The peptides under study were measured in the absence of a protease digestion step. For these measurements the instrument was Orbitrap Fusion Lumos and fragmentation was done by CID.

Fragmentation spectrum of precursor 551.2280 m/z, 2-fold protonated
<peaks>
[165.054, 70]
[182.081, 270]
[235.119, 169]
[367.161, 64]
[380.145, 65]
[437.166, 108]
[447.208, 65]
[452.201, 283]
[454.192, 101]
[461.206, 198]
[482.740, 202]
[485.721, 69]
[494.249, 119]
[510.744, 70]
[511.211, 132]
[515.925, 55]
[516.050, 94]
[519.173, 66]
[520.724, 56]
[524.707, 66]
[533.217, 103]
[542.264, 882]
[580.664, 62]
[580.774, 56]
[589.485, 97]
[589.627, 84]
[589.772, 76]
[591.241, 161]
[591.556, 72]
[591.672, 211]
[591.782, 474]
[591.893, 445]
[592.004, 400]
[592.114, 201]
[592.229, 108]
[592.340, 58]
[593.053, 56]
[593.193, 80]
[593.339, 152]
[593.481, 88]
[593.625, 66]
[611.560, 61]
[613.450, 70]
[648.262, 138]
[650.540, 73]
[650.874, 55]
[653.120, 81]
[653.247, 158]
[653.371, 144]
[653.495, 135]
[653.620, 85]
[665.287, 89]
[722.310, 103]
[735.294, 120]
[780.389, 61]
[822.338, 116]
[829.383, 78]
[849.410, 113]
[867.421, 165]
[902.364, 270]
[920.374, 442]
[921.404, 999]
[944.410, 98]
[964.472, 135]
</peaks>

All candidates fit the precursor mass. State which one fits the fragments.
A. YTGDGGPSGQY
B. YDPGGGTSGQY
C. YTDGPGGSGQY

Candidate C.

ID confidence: 99%
Ion assignments: y1 at 182.081, y3 at 367.161, b3 at 380.145, b4 at 437.166, y4 at 454.192, y5 at 511.211, b6 at 591.241, b7 at 648.262, y7 at 665.287, y8 at 722.310, b8 at 735.294, b10-H2O at 902.364, b10 at 920.374
Likely interfering peptide: GTDGGRYDVY [z=2] - b8 at 822.338, y7 at 829.383, b9 at 921.404, y8 at 944.410